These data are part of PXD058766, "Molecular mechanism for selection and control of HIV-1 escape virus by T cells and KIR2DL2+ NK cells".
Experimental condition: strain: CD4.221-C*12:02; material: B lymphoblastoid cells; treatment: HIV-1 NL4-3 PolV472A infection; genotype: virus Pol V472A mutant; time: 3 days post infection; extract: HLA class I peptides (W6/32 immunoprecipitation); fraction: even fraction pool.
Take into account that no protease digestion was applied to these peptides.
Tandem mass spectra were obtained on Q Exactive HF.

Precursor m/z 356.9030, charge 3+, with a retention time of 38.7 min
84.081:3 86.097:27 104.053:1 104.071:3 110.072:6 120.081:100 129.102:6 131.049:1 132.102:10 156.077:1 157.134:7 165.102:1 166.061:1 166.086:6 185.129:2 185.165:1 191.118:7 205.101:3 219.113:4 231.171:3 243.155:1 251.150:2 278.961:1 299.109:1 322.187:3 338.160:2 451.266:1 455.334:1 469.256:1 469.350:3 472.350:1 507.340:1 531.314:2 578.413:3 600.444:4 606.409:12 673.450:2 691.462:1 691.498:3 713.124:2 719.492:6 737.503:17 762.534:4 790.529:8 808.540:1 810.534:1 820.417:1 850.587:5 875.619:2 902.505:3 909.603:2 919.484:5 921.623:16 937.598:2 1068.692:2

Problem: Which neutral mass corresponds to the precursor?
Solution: 1067.687 Da; that is (m/z − 1.00728) times 3.

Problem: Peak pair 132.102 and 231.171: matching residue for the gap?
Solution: Measured gap 99.069 versus residue mass 99.068: a match to valine (V).

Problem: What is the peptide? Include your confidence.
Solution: FAIHKKIVL (prob. 0.99)

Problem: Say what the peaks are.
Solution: 84.081: immonium K-NH3 | 86.097: immonium L/I | 110.072: immonium H | 120.081: immonium F | 132.102: y1 | 157.134: int AI-CO | 185.129: int AI | 191.118: a2 | 219.113: b2 | 231.171: y2 | 251.150: int IH | 322.187: int AIH | 469.256: b4 | 469.350: int KKIV | 472.350: y4 | 507.340: int IHKK | 600.444: y5 | 737.503: y6 | 850.587: y7 | 909.603: a8 | 921.623: y8 | 937.598: b8 | 1068.692: prec

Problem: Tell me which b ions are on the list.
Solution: b2, b4 and b8.

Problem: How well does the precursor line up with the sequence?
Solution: Calculation gives m/z 356.9025, hence an error of +1.5 ppm.